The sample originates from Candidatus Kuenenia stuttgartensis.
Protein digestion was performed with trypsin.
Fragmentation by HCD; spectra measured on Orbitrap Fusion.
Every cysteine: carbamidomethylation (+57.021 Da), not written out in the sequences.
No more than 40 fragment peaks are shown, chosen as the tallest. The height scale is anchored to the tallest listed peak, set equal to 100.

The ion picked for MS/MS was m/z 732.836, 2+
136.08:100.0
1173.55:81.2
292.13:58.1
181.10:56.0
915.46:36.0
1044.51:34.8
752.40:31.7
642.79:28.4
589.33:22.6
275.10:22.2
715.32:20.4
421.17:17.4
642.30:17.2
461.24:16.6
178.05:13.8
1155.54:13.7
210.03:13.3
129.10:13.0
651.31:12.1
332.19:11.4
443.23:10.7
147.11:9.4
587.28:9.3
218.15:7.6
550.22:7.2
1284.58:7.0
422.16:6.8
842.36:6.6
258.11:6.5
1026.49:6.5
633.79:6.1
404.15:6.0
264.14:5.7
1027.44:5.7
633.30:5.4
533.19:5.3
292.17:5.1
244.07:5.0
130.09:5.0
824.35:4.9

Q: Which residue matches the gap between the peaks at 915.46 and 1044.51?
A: That is a gap of 129.05, so it matches glutamate (E) (residue mass 129.04).

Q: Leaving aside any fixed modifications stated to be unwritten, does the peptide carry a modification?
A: Negative.

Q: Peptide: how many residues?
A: 11 residues.

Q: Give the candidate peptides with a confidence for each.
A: YQEEYYKENAK
Assignment confidence: 0.99

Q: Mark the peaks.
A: 147.11 (y1), 218.15 (y2), 332.19 (y3), 461.24 (y4), 589.33 (y5), 752.40 (y6), 915.46 (y7), 1044.51 (y8), 1173.55 (y9), 587.28 (y9++), 651.31 (y10++), 292.13 (b2), 421.17 (b3), 550.22 (b4), 129.10 (y1-H2O), 130.09 (y1-NH3), 443.23 (y4-H2O), 1026.49 (y8-H2O), 1155.54 (y9-H2O), 1284.58 (y10-NH3), 642.30 (y10-H2O++), 642.79 (y10-NH3++), 275.10 (b2-NH3), 404.15 (b3-NH3), 533.19 (b4-NH3), 264.14 (a2), 258.11 (int(QE)), 292.17 (int(YK)), 422.16 (int(EEY)), 136.08 (immonium Y)

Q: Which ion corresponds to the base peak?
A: The annotation at m/z 136.08 is immonium Y, which stands for the immonium ion of tyrosine.

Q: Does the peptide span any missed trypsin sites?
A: n = 1; after K7.

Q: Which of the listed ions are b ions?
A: b2, b3 and b4.

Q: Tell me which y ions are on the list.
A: y1, y2, y3, y4, y5, y6, y7, y8, y9 and y10.